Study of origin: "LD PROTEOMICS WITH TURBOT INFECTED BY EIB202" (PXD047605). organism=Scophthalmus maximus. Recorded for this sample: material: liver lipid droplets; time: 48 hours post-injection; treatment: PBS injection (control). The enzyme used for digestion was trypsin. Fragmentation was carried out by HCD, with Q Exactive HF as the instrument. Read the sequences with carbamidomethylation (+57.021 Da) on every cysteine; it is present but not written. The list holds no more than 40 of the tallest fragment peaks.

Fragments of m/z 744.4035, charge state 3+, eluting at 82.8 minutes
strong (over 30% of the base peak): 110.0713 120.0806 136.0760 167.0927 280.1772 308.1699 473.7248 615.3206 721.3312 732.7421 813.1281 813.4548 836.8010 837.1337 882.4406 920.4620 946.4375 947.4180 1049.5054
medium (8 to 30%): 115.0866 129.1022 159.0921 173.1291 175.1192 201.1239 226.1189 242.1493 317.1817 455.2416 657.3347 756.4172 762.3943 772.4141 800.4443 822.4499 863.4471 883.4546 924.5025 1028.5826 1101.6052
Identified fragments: y(1) (175.1192) | y(6) (615.3206) | y(6)(2+) (308.1699) | y(7) (762.3943) | y(8) (863.4471) | y(9) (920.4620) | y(10) (1049.5054) | b(9) (800.4443) | imm. F (120.0806)
Peptide call: STGVALTVAVGLLEGTFPNTGAR
Reliability: 90%
Chemical formula: C98H163N27O32; Monoisotopic mass: 2230.1957 Da; Precursor mass error: -3.2 ppm; Explained intensity: 31%; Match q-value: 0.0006; Neutral mass: 2230.189 Da